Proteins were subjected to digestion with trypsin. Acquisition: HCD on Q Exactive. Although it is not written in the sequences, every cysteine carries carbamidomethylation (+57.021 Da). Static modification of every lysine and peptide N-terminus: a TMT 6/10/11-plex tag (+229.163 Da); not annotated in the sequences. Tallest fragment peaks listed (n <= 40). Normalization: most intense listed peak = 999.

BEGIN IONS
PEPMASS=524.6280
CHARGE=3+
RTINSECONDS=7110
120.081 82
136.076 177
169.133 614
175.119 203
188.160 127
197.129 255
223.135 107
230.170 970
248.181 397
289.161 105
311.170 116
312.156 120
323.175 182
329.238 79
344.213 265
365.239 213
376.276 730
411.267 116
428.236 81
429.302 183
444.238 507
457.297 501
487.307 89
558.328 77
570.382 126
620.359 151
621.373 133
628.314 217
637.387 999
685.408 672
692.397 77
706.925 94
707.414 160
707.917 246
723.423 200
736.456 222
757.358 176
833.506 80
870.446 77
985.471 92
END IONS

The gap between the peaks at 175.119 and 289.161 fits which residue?
With a residue mass of 114.043, asparagine (N) matches the gap of 114.042.

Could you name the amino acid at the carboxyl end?
Residue: arginine (R).

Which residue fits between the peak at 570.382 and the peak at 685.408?
Observed 115.026, residue mass 115.027, matched to aspartate (D).

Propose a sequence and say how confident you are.
GGIIDLEAERNR
Confidence in the match: 99%

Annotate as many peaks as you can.
230.17,whole tag
685.41,b5
444.24,y7++
457.30,b3
344.21,b2
628.31,y5-NH3
175.12,y1
429.30,a3
323.18,y5++
757.36,y6-NH3
570.38,b4
223.14,y3++
289.16,y2
985.47,y8-NH3
428.24,y3-NH3
870.45,y7-NH3

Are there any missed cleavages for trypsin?
Cleavage was missed after R10, for a total of 1.

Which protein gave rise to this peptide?
E3 ubiquitin-protein ligase RNF25 (RNF25, Q96BH1), residues 249 to 260.

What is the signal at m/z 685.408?
m/z 685.408 is b5: the first 5 residues (GGIID), charge 1+.